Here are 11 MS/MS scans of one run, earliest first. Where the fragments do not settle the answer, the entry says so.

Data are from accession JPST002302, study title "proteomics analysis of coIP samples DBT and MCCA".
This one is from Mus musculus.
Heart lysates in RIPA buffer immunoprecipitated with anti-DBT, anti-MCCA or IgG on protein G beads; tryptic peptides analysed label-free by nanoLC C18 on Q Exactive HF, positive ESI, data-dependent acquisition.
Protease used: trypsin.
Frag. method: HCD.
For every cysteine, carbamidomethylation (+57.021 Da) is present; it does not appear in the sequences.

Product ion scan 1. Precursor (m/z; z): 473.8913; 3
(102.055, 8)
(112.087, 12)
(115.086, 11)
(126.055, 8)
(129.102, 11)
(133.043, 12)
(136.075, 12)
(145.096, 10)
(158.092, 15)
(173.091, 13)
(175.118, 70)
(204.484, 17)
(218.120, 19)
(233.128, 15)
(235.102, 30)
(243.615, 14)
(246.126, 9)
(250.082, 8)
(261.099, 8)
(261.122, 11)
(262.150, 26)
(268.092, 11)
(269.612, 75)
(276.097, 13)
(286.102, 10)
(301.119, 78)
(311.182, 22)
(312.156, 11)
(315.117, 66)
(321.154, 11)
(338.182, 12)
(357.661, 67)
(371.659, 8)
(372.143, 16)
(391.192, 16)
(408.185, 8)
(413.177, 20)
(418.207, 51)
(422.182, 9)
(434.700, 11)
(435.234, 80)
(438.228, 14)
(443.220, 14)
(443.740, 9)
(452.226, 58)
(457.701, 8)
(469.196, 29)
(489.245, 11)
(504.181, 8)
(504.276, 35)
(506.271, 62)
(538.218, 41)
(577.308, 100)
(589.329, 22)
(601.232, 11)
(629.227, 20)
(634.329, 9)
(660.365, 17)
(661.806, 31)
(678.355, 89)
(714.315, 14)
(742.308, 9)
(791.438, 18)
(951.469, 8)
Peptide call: not identified
Neutral mass: 1418.652 Da

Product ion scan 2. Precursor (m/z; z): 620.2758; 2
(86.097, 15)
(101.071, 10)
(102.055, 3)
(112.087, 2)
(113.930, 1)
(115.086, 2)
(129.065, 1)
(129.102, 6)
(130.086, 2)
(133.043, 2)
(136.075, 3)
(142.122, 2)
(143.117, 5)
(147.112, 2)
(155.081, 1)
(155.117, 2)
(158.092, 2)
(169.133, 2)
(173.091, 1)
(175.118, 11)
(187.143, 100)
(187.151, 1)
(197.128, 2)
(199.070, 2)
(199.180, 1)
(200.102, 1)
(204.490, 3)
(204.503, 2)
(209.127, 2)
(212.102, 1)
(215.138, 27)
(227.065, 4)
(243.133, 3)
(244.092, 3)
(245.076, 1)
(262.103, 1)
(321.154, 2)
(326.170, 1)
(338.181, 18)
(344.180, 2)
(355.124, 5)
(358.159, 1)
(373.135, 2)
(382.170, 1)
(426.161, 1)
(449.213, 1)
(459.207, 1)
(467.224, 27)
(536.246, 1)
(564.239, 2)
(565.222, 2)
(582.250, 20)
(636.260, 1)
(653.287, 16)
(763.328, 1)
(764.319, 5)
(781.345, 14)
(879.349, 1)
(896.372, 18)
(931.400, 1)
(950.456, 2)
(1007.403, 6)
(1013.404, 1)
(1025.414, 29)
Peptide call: TLEDQAN(+0.98)EYR 0.99
Neutral mass: 1238.537 Da
Fragment matches:
mz,ion
86.097,imm. L/I
101.071,imm. Q
102.055,imm. E
112.087,imm. R-NH3
136.075,imm. Y
158.092,y1-NH3
175.118,y1
187.143,a2
197.128,b2-H2O
200.102,internal-QA
215.138,b2
227.065,internal-ED-H2O
243.133,internal-LE
244.092,internal-DQ
245.076,internal-ED
321.154,y2-NH3
326.170,b3-H2O
338.181,y2
344.180,b3
355.124,internal-EDQ-H2O
358.159,internal-LED
373.135,internal-EDQ
382.170,y6-H2O(2+)
449.213,y3-H2O
459.207,b4
467.224,y3
564.239,y4-H2O
565.222,y4-NH3
582.250,y4
636.260,y5-NH3
653.287,y5
763.328,y6-H2O
764.319,y6-NH3
781.345,y6
879.349,y7-NH3
896.372,y7
1007.403,y8-H2O
1025.414,y8

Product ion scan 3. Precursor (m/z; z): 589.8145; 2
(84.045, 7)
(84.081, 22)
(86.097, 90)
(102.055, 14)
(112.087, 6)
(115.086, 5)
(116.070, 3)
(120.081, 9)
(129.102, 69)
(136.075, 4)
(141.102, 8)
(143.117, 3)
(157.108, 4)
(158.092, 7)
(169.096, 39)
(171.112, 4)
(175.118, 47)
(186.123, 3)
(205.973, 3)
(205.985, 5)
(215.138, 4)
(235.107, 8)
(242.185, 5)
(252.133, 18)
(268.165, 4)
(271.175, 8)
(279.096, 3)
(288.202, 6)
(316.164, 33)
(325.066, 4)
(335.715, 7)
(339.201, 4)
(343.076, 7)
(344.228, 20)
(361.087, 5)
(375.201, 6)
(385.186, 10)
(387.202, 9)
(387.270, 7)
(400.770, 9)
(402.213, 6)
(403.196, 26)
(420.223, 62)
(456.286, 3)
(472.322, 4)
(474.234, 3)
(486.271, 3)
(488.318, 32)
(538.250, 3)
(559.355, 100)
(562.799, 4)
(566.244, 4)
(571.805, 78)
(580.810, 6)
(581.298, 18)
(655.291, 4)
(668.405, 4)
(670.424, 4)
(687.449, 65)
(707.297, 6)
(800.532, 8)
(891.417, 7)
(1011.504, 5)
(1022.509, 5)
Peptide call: RQAEAELALR, carrying a sodium ion in place of a proton (+21.982 Da) at an undetermined site 0.35
Neutral mass: 1177.614 Da
Fragment matches:
mz,ion
84.045,imm. E-H2O
86.097,imm. L/I
102.055,imm. E
112.087,imm. R-NH3
157.108,y1-H2O
158.092,y1-NH3
175.118,y1
271.175,y2-NH3
288.202,y2
472.322,y4
580.810,prec-H2O(2+)
581.298,prec-NH3(2+)
707.297,b6
891.417,b8
1022.509,y9

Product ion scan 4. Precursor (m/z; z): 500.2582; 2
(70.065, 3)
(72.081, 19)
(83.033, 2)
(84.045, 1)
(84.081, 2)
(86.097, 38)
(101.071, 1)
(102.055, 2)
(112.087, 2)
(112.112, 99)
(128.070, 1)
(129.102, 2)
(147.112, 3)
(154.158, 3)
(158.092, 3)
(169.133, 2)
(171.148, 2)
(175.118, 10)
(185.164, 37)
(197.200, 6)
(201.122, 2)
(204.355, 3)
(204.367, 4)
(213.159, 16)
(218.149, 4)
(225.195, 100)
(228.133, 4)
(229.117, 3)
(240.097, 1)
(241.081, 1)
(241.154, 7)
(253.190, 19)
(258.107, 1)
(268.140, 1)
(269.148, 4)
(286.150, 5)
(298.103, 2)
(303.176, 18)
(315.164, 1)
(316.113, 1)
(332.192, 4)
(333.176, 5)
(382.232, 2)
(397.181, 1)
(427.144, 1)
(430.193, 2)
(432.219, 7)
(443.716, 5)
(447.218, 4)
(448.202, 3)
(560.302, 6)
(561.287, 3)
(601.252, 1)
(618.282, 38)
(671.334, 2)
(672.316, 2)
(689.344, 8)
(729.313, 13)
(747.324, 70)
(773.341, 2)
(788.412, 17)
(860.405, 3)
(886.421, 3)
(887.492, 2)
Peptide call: (+26.02)-LLEGEEQR 0.80
Neutral mass: 998.502 Da
Fragment matches:
mz,ion
84.045,imm. E-H2O
86.097,imm. L/I
101.071,imm. Q
102.055,imm. E
112.087,imm. R-NH3
112.112,a1
158.092,y1-NH3
175.118,y1
225.195,a2
240.097,internal-EQ-H2O
253.190,b2
258.107,internal-EQ
286.150,y2-NH3
298.103,internal-EGE-H2O
303.176,y2
316.113,internal-EGE
382.232,b3
432.219,y3
601.252,y5-NH3
618.282,y5
729.313,y6-H2O
747.324,y6
860.405,y7

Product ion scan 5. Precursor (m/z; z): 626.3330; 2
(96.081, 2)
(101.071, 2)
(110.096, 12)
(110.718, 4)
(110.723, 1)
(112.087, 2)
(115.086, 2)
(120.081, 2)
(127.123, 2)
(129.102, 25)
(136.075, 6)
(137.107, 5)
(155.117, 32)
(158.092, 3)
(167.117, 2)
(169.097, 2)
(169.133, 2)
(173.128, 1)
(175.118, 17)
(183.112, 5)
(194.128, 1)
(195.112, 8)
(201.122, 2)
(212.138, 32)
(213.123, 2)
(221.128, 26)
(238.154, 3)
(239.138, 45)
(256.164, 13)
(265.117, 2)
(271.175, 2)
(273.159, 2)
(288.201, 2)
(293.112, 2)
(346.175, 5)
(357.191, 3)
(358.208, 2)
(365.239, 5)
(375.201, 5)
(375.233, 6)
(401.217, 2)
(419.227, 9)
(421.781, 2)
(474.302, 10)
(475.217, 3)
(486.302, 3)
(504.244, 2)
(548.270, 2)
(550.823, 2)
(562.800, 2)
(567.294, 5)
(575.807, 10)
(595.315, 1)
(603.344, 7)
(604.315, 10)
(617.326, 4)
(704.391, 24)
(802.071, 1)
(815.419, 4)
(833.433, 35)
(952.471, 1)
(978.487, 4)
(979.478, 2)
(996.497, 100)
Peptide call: (+26.02)-TKYETEVSLR 0.75
Neutral mass: 1250.651 Da
Fragment matches:
mz,ion
112.087,imm. R-NH3
136.075,imm. Y
158.092,y1-NH3
173.128,internal-SL-CO
175.118,y1
183.112,internal-SL-H2O
201.122,internal-SL
238.154,b2-H2O
239.138,b2-NH3
256.164,b2
265.117,internal-YE-CO
271.175,y2-NH3
288.201,y2
293.112,internal-YE
358.208,y3-NH3
375.233,y3
401.217,b3-H2O
419.227,b3
474.302,y4
548.270,b4
562.800,y9(2+)
603.344,y5
617.326,prec-H2O(2+)
704.391,y6
815.419,y7-H2O
833.433,y7
978.487,y8-H2O
979.478,y8-NH3
996.497,y8

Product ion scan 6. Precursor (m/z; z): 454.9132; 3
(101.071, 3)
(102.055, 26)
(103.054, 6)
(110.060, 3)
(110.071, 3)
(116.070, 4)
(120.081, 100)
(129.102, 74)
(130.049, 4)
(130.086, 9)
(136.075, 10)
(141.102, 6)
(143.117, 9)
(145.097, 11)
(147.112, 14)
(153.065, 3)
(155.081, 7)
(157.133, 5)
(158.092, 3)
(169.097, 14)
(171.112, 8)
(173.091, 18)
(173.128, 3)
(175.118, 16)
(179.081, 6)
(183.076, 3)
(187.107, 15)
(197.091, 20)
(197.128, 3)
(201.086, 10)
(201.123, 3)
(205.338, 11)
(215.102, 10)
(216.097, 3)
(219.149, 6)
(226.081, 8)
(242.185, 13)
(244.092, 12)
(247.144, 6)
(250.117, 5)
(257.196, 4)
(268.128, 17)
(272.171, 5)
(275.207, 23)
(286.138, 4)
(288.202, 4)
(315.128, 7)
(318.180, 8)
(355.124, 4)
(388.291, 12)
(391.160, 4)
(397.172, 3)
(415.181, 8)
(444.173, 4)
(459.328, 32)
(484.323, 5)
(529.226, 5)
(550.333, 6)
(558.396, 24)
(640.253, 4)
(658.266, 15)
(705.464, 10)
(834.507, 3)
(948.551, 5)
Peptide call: (+26.02)-ATSENEFVALKK 0.60
Neutral mass: 1361.718 Da
Fragment matches:
mz,ion
102.055,imm. E
120.081,imm. F
129.102,y1-H2O
130.086,y1-NH3
147.112,y1
171.112,a2
216.097,internal-EN-CO
219.149,internal-FV-CO
226.081,internal-EN-H2O
242.185,internal-LK
244.092,internal-EN
247.144,internal-FV
257.196,y2-H2O
268.128,b3-H2O
275.207,y2
286.138,b3
318.180,internal-FVA
388.291,y3
391.160,internal-NEF
397.172,b4-H2O
415.181,b4
459.328,y4
529.226,b5
558.396,y5
640.253,b6-H2O
658.266,b6
705.464,y6
834.507,y7
948.551,y8

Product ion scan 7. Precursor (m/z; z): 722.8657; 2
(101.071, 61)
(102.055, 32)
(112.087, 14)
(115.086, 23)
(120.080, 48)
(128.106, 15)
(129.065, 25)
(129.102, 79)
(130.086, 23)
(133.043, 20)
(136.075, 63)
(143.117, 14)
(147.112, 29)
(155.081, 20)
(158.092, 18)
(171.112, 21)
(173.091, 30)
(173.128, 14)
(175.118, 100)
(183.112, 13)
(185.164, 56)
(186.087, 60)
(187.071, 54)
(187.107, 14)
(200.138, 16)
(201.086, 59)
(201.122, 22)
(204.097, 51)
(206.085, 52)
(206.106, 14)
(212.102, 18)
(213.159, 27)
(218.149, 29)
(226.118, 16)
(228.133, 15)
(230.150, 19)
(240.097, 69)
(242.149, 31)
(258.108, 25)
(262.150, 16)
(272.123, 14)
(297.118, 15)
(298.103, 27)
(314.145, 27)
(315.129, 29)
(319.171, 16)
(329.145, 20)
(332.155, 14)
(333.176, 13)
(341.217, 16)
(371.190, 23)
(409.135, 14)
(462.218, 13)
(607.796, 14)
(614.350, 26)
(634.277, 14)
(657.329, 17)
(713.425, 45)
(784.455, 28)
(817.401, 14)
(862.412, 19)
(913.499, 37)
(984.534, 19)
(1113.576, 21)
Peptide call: TKLEAAVAEAEQQG 0.99
Neutral mass: 1443.717 Da
Fragment matches:
mz,ion
101.071,imm. Q
102.055,imm. E
186.087,y2-H2O
187.071,y2-NH3
204.097,y2
230.150,b2
314.145,y3-H2O
315.129,y3-NH3
332.155,y3
614.350,b6
713.425,b7
784.455,b8
913.499,b9
984.534,b10
1113.576,b11

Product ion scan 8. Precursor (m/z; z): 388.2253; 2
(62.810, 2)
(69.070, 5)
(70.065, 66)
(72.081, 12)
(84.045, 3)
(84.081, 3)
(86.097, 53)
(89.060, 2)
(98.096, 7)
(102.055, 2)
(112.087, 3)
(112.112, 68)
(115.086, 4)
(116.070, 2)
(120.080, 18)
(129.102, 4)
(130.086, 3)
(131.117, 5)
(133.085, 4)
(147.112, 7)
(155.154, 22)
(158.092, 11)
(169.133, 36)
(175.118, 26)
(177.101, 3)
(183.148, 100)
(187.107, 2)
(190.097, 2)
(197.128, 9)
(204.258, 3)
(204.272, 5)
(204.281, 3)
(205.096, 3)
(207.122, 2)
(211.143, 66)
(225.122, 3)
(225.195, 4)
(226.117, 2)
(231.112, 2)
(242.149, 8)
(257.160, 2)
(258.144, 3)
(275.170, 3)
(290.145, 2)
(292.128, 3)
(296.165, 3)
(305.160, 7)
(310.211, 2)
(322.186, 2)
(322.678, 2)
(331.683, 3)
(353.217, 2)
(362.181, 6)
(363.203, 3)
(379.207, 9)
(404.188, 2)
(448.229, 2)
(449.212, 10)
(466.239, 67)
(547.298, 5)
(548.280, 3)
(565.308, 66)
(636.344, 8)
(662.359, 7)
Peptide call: (+26.02)-IAVSGFR 0.80
Neutral mass: 774.436 Da
Fragment matches:
mz,ion
72.081,imm. V
86.097,imm. L/I
112.087,imm. R-NH3
112.112,a1
120.080,imm. F
158.092,y1-NH3
175.118,y1
177.101,internal-GF-CO
183.148,a2
187.107,internal-VS
205.096,internal-GF
211.143,b2
258.144,internal-AVS
292.128,internal-SGF
305.160,y2-NH3
310.211,b3
322.186,y2
362.181,y3-NH3
379.207,y3
448.229,y4-H2O
449.212,y4-NH3
466.239,y4
547.298,y5-H2O
548.280,y5-NH3
565.308,y5
636.344,y6

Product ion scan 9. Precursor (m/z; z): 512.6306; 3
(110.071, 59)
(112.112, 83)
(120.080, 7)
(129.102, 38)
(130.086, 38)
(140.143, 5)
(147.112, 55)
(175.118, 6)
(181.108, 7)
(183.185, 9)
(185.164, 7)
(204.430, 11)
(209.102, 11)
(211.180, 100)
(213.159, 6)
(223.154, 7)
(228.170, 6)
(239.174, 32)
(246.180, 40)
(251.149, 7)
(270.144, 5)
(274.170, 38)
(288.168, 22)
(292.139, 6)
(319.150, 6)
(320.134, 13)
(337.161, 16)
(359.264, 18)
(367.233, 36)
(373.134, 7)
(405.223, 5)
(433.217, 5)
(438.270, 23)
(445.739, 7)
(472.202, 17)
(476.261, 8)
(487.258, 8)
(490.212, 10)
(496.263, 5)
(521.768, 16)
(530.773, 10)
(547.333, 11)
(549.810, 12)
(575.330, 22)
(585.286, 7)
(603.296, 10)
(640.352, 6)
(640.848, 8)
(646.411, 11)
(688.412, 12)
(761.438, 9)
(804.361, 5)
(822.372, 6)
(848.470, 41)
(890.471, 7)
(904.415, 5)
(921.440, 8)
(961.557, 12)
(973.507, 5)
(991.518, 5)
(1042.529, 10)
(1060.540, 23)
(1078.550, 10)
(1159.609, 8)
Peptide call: (+26.02)-VLQAHISDTSVIVK 0.90
Neutral mass: 1534.870 Da
Fragment matches:
mz,ion
110.071,imm. H
129.102,y1-H2O
130.086,y1-NH3
147.112,y1
181.108,internal-AH-CO
185.164,internal-VI-CO
209.102,internal-AH
211.180,a2
213.159,internal-VI
223.154,internal-HI-CO
228.170,y2-H2O
239.174,b2
246.180,y2
251.149,internal-HI
288.168,b5(2+)
337.161,internal-QAH
359.264,y3
367.233,b3
438.270,b4
445.739,b8(2+)
487.258,b9-H2O(2+)
496.263,b9(2+)
530.773,b10-H2O(2+)
547.333,a5
549.810,y10(2+)
575.330,b5
640.352,y12-H2O(2+)
640.848,y12-NH3(2+)
646.411,y6
688.412,b6
761.438,y7
848.470,y8
890.471,b8
961.557,y9
973.507,b9-H2O
991.518,b9
1060.540,b10-H2O
1078.550,b10
1159.609,b11-H2O

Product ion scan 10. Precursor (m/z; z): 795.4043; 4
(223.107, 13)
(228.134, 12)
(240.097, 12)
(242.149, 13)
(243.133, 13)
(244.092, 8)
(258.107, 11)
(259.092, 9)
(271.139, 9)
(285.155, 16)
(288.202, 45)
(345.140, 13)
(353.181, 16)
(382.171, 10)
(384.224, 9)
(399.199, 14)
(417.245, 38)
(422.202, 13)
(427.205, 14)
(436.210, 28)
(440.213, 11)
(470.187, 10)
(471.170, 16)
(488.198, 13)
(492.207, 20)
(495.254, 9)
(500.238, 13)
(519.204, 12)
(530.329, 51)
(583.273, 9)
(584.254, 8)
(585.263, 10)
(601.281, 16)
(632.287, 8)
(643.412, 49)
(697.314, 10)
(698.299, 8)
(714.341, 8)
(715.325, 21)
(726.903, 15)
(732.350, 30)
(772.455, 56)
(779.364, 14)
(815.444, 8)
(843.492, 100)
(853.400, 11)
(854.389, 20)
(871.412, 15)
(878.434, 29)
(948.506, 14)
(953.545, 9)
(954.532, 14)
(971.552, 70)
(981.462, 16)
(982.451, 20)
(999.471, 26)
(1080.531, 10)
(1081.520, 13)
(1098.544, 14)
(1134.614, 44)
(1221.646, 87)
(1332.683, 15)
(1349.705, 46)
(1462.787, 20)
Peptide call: QTEELNKQVVSSSEQLQSCQTEIIELR via the M+2 peak 0.85
Neutral mass: 3177.588 Da (M+2 peak)
Fragment matches:
mz,ion
288.202,y2
345.140,internal-SEQ
417.245,y3
470.187,b4-H2O
471.170,b4-NH3
488.198,b4
530.329,y4
583.273,b5-H2O
584.254,b5-NH3
585.263,b5-NH3 iso1
601.281,b5
643.412,y5
697.314,b6-H2O
698.299,b6-NH3
715.325,b6
772.455,y6

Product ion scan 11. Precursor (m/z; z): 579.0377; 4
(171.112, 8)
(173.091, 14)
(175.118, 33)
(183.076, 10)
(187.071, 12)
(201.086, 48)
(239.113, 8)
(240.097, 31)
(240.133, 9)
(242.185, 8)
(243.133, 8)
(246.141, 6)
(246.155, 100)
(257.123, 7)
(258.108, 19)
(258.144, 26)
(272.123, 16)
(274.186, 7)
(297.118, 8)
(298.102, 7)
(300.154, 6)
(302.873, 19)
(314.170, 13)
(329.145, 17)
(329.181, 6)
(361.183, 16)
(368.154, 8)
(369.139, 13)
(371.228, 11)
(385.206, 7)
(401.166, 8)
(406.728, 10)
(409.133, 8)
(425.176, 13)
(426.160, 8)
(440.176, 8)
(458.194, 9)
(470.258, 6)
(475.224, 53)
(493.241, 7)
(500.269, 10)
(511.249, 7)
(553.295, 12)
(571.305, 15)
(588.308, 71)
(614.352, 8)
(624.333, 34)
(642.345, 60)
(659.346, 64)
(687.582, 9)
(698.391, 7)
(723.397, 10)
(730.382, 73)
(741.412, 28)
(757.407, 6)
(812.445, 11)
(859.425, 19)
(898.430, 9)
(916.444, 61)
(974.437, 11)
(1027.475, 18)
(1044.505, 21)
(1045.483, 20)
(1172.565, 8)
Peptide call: TK(+27.99)LEAAVAEAEQQGEAALNDAR 0.75 or (+27.99)-TKLEAAVAEAEQQGEAALNDAR 0.10
Neutral mass: 2312.122 Da
Fragment matches under the best match:
mz,ion
171.112,internal-AV
173.091,internal-EA-CO
175.118,y1
183.076,internal-EA-H2O
187.071,internal-GE
201.086,internal-EA
240.097,internal-EQ-H2O
240.133,b2-H2O
243.133,internal-LE
246.155,y2
257.123,internal-QQ
258.108,internal-EQ
258.144,b2
272.123,internal-EAA
300.154,internal-VAE
314.170,internal-LEA
329.145,internal-AEQ
361.183,y3
371.228,b3
385.206,internal-LEAA
401.166,internal-AEAE
406.728,b8(2+)
458.194,y4-NH3
470.258,internal-K(+27.99)LEA
475.224,y4
500.269,b4
553.295,b5-H2O
571.305,b5
588.308,y5
614.352,a6
624.333,b6-H2O
642.345,b6
659.346,y6
723.397,b7-H2O
730.382,y7
741.412,b7
812.445,b8
859.425,y8
898.430,y9-H2O
916.444,y9
1027.475,y10-NH3
1044.505,y10
1172.565,y11